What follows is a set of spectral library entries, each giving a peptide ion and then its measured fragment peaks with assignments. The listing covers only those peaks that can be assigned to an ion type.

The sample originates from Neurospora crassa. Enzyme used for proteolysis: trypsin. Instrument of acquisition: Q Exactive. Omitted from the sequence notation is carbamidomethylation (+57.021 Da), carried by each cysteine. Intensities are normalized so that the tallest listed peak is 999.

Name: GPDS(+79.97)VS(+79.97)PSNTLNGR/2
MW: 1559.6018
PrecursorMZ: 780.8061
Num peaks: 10
127.087 461 a(2)
155.082 469 b(2)
175.119 999 y(1)
252.098 283 b(3)-18
270.108 530 b(3)
339.131 426 b(4)-98
346.183 270 y(3)
438.201 259 b(5)-98
858.444 987 y(8)
927.468 466 y(9)-98
Assignment confidence: 99%

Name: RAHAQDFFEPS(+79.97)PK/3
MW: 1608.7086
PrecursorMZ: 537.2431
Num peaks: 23
101.071 260 immonium Q
110.072 371 immonium H
120.081 999 immonium F
129.102 318 y(1)-18
130.087 97 y(1)-17
147.113 145 y(1)
183.106 231 b(3)^2
227.138 204 y(2)-17
244.166 303 y(2)
282.654 307 b(5)^2
313.188 101 y(3)-98
331.654 189 b(6)-17^2
337.210 118 a(3)
340.167 903 b(6)^2
365.206 565 b(3)
408.245 156 a(4)
410.240 693 y(4)-98
413.702 140 b(7)^2
436.241 351 b(4)
679.329 376 b(6)
686.350 145 y(6)-98
826.392 117 b(7)
948.456 91 y(8)-98
Assignment confidence: 99%